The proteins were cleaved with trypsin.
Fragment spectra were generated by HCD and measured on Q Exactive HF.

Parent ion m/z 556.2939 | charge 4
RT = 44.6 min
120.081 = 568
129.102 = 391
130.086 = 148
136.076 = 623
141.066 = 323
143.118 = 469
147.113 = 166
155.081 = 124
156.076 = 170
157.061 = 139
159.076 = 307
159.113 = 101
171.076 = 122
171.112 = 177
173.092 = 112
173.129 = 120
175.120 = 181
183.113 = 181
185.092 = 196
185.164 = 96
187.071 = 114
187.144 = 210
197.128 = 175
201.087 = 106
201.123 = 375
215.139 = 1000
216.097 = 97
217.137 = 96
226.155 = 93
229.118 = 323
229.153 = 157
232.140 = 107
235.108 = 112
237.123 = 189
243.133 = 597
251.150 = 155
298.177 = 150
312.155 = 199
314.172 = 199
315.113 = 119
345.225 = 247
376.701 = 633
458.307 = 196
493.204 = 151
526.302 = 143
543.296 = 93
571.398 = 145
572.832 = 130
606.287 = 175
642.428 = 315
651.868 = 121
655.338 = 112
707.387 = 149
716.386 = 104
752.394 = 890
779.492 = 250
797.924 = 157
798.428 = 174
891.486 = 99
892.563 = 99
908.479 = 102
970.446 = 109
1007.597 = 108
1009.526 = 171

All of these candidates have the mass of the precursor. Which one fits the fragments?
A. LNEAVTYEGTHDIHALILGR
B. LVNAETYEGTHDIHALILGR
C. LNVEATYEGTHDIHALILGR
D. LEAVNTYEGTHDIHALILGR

It's D: LEAVNTYEGTHDIHALILGR. Matching b and y ions: 13 for A, 13 for B, 13 for C and 15 for D.

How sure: 99%
Peak labels:
| m/z | ion |
|---|---|
| 175.12 | y1 |
| 232.14 | y2 |
| 345.23 | y3 |
| 458.31 | y4 |
| 571.40 | y5 |
| 642.43 | y6 |
| 779.49 | y7 |
| 892.56 | y8 |
| 1007.60 | y9 |
| 572.83 | y10(2+) |
| 651.87 | y12(2+) |
| 716.39 | y13(2+) |
| 797.92 | y14(2+) |
| 243.13 | b2 |
| 314.17 | b3 |
| 707.39 | y13-H2O(2+) |
| 215.14 | a2 |
| 136.08 | imm. Y |
| 798.43 | y14(2+) 13C |